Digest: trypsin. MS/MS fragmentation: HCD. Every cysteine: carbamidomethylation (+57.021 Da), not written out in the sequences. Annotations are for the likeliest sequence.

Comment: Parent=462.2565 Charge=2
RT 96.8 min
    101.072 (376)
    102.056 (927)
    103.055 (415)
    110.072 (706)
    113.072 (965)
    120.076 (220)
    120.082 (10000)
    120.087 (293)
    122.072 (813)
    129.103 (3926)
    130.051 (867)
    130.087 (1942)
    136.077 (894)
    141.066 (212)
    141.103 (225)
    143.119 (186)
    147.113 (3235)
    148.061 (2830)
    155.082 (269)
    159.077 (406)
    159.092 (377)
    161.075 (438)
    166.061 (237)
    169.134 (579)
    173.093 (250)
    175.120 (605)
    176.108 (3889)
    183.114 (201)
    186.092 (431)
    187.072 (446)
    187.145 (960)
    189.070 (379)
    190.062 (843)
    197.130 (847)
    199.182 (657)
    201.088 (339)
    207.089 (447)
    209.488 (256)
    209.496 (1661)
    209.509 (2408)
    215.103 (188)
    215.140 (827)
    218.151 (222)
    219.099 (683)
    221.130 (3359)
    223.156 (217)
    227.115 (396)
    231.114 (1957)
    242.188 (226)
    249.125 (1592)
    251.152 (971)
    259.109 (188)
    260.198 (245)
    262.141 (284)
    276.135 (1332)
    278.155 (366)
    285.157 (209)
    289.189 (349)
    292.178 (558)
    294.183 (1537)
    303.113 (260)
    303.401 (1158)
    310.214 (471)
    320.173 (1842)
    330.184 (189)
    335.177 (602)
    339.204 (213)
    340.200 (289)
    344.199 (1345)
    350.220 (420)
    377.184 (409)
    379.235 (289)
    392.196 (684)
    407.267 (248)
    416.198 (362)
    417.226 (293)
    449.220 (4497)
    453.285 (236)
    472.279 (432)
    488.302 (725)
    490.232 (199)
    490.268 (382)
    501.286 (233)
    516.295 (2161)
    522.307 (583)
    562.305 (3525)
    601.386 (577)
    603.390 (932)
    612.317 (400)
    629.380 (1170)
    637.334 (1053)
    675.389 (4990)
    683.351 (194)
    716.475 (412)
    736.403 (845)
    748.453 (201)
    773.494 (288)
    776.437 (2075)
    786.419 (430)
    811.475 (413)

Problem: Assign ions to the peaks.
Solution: y1 +K at 147.113, y2 +M at 278.155, y3 +G at 335.177, y4 +G at 392.196, y5 +G at 449.220, y6 +I at 562.305, y7 +L at 675.389, y8 +T at 776.437, b2 +FT at 249.125, y1-18 at 129.103, y1-17 at 130.087, b2-18 at 231.114, b3-18 at 344.199, a2 at 221.130, int. GM-28 at 161.075, int. TL-28 at 187.145, int. GM at 189.070, int. TL-18 at 197.130, int. TL at 215.140, int. IGGG at 285.157, int. GGGM at 303.113, Imm-F at 120.082

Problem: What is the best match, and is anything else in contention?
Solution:
#1 FTLIGGGMK	almost certain, 99%